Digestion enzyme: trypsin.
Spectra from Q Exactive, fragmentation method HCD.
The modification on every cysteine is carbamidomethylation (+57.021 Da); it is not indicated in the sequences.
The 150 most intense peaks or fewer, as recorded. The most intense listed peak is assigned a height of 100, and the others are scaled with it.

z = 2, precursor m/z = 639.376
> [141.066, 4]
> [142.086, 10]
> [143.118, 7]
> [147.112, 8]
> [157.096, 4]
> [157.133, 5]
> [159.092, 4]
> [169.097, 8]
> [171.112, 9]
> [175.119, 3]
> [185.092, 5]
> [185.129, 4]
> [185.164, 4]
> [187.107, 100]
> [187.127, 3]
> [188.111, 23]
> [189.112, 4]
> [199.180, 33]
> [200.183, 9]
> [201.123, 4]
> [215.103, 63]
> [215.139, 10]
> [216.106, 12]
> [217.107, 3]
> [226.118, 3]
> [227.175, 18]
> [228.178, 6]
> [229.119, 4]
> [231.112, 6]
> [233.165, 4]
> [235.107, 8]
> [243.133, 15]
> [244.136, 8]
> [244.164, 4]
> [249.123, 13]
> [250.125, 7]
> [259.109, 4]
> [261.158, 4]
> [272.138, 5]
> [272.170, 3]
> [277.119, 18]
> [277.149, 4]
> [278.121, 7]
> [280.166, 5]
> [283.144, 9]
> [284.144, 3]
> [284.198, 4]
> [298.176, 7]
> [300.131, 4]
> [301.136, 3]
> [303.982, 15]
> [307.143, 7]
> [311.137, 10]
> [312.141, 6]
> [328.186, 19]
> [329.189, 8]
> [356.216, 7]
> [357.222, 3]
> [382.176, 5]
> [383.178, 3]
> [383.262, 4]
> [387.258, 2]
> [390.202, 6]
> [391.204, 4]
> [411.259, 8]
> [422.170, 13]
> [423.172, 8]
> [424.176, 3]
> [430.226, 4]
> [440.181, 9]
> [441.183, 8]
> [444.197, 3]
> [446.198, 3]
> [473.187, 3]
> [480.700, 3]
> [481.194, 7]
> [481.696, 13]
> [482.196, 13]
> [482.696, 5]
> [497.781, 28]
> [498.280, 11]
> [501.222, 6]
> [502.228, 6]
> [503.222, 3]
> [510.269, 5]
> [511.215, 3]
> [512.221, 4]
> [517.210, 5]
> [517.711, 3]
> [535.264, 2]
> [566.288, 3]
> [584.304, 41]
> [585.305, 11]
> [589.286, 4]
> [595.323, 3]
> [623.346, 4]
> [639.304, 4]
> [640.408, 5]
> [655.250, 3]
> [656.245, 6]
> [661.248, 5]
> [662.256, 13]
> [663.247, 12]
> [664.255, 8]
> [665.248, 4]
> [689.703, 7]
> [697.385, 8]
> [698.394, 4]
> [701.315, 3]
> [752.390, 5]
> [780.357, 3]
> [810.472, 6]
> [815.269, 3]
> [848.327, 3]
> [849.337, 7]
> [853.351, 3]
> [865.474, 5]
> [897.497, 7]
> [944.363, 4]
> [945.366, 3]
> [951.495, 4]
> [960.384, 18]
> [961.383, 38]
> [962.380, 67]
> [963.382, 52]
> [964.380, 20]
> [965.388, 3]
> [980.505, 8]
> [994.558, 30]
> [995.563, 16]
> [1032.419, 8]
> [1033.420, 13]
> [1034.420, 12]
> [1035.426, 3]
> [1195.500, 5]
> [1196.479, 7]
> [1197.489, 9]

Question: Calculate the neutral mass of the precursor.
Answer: With 1.00728 as the proton mass, (m/z − 1.00728) × 2 = 1276.737 Da.

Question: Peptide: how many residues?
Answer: It contains 13 residues.

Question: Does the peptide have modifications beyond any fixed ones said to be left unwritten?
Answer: None.

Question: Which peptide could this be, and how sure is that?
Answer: GLLPSLLPGPADK, confident

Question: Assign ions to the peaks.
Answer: 584.304 y6, 994.558 y10, 497.781 y10 2+, 995.563 y10 isotope, 498.280 y10 2+ isotope, 585.305 y6 isotope, 171.112 b2, 697.385 y7, 147.112 y1, 143.118 a2, 897.497 y9, 810.472 y8, 430.226 y4, 698.394 y7 isotope, 284.198 b3, 566.288 y6-H2O

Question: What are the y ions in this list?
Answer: y1, y4, y6, y7, y8, y9 and y10.